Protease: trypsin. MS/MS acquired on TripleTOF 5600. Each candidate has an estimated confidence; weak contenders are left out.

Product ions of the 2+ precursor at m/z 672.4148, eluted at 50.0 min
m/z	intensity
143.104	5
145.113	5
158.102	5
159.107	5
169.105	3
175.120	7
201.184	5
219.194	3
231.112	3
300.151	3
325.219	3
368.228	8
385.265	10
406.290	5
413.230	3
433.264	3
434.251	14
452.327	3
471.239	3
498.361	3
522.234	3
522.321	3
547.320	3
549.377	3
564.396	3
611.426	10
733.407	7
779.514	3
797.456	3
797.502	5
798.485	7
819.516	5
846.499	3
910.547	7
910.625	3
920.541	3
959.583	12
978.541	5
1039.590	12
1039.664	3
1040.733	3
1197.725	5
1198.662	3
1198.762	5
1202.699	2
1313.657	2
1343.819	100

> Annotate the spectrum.
175.120 is y1+ +R, 385.265 is y3+ +PL, 611.426 is y5+ +LI, 797.502 is y7+ +GE, 434.251 is b1+ +(itraq8)-E, 733.407 is b4+ +LGE, 846.499 is b5+ +L, 959.583 is b6+ +I, 368.228 is y3-NH3+

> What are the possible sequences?
(itraq8)-ELGELIPLR
Probability: 99%
Not ruled out: none in contention